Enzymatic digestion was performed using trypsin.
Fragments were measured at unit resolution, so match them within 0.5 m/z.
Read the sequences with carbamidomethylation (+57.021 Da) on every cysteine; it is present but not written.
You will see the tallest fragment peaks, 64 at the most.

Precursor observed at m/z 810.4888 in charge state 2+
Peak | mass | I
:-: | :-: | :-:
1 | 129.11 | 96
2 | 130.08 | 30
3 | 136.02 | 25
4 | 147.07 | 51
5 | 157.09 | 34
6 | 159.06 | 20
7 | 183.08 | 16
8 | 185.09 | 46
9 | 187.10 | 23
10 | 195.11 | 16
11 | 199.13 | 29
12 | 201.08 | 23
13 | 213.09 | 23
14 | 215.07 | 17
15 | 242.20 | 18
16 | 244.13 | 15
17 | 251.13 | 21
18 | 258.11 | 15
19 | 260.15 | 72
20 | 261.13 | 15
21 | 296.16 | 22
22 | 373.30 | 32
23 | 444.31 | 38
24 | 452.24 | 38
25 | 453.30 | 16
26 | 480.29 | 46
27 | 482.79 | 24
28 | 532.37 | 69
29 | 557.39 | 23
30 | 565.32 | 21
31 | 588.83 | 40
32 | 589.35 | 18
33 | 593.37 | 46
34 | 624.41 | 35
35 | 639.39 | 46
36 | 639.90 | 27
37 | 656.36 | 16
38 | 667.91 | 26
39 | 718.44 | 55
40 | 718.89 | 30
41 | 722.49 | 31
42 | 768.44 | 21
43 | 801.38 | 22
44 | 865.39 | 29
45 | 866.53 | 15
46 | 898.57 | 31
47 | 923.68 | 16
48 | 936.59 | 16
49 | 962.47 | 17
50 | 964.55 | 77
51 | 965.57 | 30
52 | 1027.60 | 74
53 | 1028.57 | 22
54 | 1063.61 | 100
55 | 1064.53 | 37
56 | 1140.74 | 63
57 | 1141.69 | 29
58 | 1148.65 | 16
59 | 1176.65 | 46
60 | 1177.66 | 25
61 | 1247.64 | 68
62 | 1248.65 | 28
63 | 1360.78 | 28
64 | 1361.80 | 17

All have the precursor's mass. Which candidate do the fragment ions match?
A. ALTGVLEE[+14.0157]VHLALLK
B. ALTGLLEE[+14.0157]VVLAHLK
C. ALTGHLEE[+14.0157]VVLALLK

Answer: C
b and y ions with a match: 17 for A, 7 for B and 26 for C.

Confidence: strong
Identified fragments: 129.11 = y1-H2O+; 147.07 = y1+; 157.09 = a2+; 185.09 = b2+; 242.20 = y2-H2O+; 258.11 = a3+; 260.15 = y2+; 373.30 = y3+; 444.31 = y4+; 452.24 = a5+; 480.29 = b5+; 482.79 = b9++; 532.37 = b10++; 557.39 = y5+; 565.32 = a6+; 588.83 = b11++; 593.37 = b6+; 624.41 = b12++; 639.39 = y11++ or y6-NH3+; 656.36 = y6+; 667.91 = y12++; 718.44 = y13++; 722.49 = b7+; 801.38 = precursor-H2O++; 865.39 = b8+; 866.53 = b8+ isotope; 898.57 = y8+; 964.55 = b9+; 965.57 = b9+ isotope; 1027.60 = y9+; 1028.57 = y9+ isotope; 1063.61 = b10+; 1064.53 = b10+ isotope; 1140.74 = y10+; 1141.69 = y10+ isotope; 1148.65 = a11+; 1176.65 = b11+; 1177.66 = b11+ isotope; 1247.64 = b12+; 1248.65 = b12+ isotope; 1360.78 = b13+; 1361.80 = b13+ isotope